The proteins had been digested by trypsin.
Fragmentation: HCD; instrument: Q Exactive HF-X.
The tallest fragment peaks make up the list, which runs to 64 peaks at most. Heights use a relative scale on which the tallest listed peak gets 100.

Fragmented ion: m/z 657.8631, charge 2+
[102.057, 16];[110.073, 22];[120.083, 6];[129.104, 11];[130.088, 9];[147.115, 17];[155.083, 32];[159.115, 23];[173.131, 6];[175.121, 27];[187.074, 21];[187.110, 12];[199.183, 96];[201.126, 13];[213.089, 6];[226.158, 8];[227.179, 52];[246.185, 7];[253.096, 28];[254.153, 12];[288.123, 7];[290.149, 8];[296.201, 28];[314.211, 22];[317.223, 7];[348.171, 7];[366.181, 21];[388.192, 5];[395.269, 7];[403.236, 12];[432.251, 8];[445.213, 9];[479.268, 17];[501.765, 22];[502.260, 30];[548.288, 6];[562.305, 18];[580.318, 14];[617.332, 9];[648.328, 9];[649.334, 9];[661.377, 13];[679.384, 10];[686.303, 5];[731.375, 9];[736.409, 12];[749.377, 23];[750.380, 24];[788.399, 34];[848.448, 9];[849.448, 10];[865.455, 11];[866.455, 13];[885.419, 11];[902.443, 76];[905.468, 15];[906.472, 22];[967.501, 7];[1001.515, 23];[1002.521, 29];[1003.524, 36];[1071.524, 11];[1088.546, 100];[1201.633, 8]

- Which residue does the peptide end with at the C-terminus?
  R, arginine.

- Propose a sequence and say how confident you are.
  #1 ILSVNGNDVIDR [0.99]

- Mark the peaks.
  159.12: internal SV-CO
173.13: internal LS-CO
175.12: y1
187.11: internal SV
199.18: a2
201.13: internal LS
227.18: b2
290.15: y2
296.20: b3-H2O
314.21: b3
395.27: b4-H2O
403.24: y3
617.33: y5
731.38: y6
788.40: y7
885.42: y8-NH3
902.44: y8
1001.52: y9
1071.52: y10-NH3
1088.55: y10
1201.63: y11
Likely co-fragmented peptide: HDIITVGETPGVTTDDAVK (3+), giving y1 147.12, y2 246.19, b2 253.10, y3 317.22, b3 366.18, y4 432.25, b4 479.27, b5 580.32, y6 648.33, b6 679.38, b7 736.41, y7 749.38, y8 848.45, b8 865.46, y9 905.47, y10 1002.52